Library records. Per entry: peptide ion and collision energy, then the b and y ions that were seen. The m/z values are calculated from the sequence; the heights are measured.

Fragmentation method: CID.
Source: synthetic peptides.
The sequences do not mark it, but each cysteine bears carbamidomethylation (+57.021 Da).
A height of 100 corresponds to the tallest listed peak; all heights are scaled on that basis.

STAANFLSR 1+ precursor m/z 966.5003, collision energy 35
331.161 / 11% (b4), 375.235 / 51% (y3), 445.204 / 35% (b5), 522.303 / 75% (y4), 592.273 / 100% (b6),
636.346 / 36% (y5), 705.357 / 44% (b7), 707.383 / 61% (y6), 778.421 / 51% (y7), 792.389 / 17% (b8),
879.468 / 31% (y8)

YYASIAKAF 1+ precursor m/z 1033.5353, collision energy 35
327.134 / 2% (b2), 365.218 / 4% (y3), 398.171 / 4% (b3), 436.255 / 7% (y4), 485.203 / 3% (b4),
549.340 / 2% (y5), 598.287 / 6% (b5), 636.372 / 3% (y6), 669.324 / 8% (b6), 707.409 / 4% (y7),
797.419 / 14% (b7), 868.456 / 100% (b8)

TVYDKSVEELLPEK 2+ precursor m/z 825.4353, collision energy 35
276.155 / 4% (y2), 364.187 / 4% (b3), 373.208 / 100% (y3), 429.234 / 1% (y7 2+), 461.729 / 3% (b8 2+),
478.769 / 3% (y8 2+), 479.214 / 11% (b4), 486.292 / 28% (y4), 526.251 / 2% (b9 2+), 582.793 / 3% (b10 2+),
586.332 / 9% (y10 2+), 599.376 / 19% (y5), 607.309 / 11% (b5), 639.335 / 5% (b11 2+), 643.846 / 15% (y11 2+),
687.861 / 4% (b12 2+), 694.341 / 13% (b6), 725.377 / 88% (y12 2+), 728.419 / 25% (y6), 752.383 / 7% (b13 2+),
774.911 / 5% (y13 2+), 793.409 / 46% (b7), 857.461 / 33% (y7), 922.452 / 13% (b8), 956.530 / 23% (y8),
1043.562 / 85% (y9), 1051.494 / 14% (b9), 1164.578 / 23% (b10), 1171.657 / 30% (y10), 1277.662 / 89% (b11),
1286.684 / 15% (y11), 1374.715 / 2% (b12), 1449.747 / 15% (y12), 1503.758 / 7% (b13)

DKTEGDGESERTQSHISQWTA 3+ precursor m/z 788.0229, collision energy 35
244.129 / 5% (b2), 345.177 / 4% (b3), 377.182 / 5% (y3), 460.186 / 3% (b9 2+), 474.219 / 5% (b4),
505.241 / 3% (y4), 531.241 / 3% (b5), 592.273 / 7% (y5), 602.757 / 7% (b11 2+), 646.268 / 15% (b6),
653.281 / 7% (b12 2+), 657.831 / 8% (y11 2+), 703.289 / 8% (b7), 705.357 / 9% (y6), 717.311 / 8% (b13 2+),
722.352 / 3% (y12 2+), 760.827 / 11% (b14 2+), 765.868 / 24% (y13 2+), 829.356 / 32% (b15 2+), 830.390 / 7% (y14 2+),
832.332 / 4% (b8), 842.416 / 4% (y7), 858.900 / 41% (y15 2+), 885.898 / 74% (b16 2+), 916.414 / 7% (y16 2+),
929.448 / 31% (y8), 944.925 / 31% (y17 2+), 993.443 / 88% (b18 2+), 1009.446 / 31% (y18 2+), 1048.406 / 3% (b10),
1057.506 / 1% (y9), 1059.970 / 100% (y19 2+), 1086.483 / 54% (b19 2+), 1137.007 / 1% (b20 2+)

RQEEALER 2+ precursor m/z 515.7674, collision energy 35
175.119 / 38% (y1), 272.130 / 17% (b4 2+), 285.167 / 7% (b2), 304.162 / 7% (y2), 364.190 / 7% (b6 2+),
373.688 / 3% (y6 2+), 414.210 / 34% (b3), 417.246 / 10% (y3), 428.712 / 14% (b7 2+), 437.717 / 14% (y7 2+),
488.283 / 72% (y4), 543.252 / 45% (b4), 614.289 / 28% (b5), 617.325 / 31% (y5), 727.373 / 41% (b6),
746.368 / 21% (y6), 856.416 / 100% (b7), 874.427 / 38% (y7)

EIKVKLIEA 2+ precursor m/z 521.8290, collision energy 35
400.766 / 20% (y7 2+), 457.308 / 100% (y8 2+), 477.305 / 20% (b8 2+), 573.361 / 20% (y5), 672.429 / 40% (y6)

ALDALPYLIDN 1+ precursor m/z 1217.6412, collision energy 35
484.277 / 3% (b5), 637.319 / 1% (y5), 734.372 / 100% (y6), 744.393 / 19% (b7), 847.456 / 12% (y7),
857.477 / 58% (b8), 918.493 / 5% (y8), 970.561 / 55% (b9), 1033.520 / 3% (y9), 1085.588 / 29% (b10)

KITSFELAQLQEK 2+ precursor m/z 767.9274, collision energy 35
242.186 / 6% (b2), 276.155 / 6% (y2), 343.234 / 6% (b3), 353.692 / 2% (b6 2+), 404.214 / 10% (y3),
410.234 / 1% (b7 2+), 430.266 / 4% (b4), 509.782 / 1% (b9 2+), 517.298 / 29% (y4), 553.298 / 1% (y9 2+),
566.324 / 1% (b10 2+), 577.334 / 12% (b5), 630.353 / 2% (b11 2+), 645.357 / 27% (y5), 647.338 / 2% (y11 2+),
694.875 / 7% (b12 2+), 703.880 / 31% (y12 2+), 706.377 / 18% (b6), 716.394 / 58% (y6), 819.461 / 26% (b7),
829.478 / 47% (y7), 890.498 / 25% (b8), 958.520 / 53% (y8), 1018.557 / 25% (b9), 1105.589 / 29% (y9),
1131.641 / 24% (b10), 1192.621 / 37% (y10), 1259.699 / 16% (b11), 1293.668 / 100% (y11), 1388.742 / 14% (b12),
1406.753 / 29% (y12)

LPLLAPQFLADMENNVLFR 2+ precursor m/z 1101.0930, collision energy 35
324.228 / 5% (b3), 435.271 / 6% (y3), 437.312 / 3% (b4), 508.349 / 20% (b5), 534.340 / 2% (y4),
605.402 / 1% (b6), 648.383 / 3% (y5), 733.461 / 2% (b7), 734.866 / 1% (y12 2+), 762.426 / 7% (y6),
847.422 / 30% (y14 2+), 880.529 / 6% (b8), 882.941 / 11% (y15 2+), 891.468 / 9% (y7), 939.483 / 3% (y16 2+),
993.613 / 13% (b9), 996.025 / 1% (y17 2+), 1022.509 / 18% (y8), 1044.551 / 8% (y18 2+), 1064.650 / 7% (b10),
1137.536 / 17% (y9), 1179.677 / 9% (b11), 1208.573 / 27% (y10), 1310.718 / 3% (b12), 1321.657 / 11% (y11),
1439.760 / 3% (b13), 1468.725 / 11% (y12), 1596.784 / 3% (y13), 1667.846 / 1% (b15), 1693.837 / 100% (y14),
1764.874 / 17% (y15), 1766.915 / 6% (b16), 1877.958 / 4% (y16), 1879.999 / 4% (b17), 1991.042 / 1% (y17)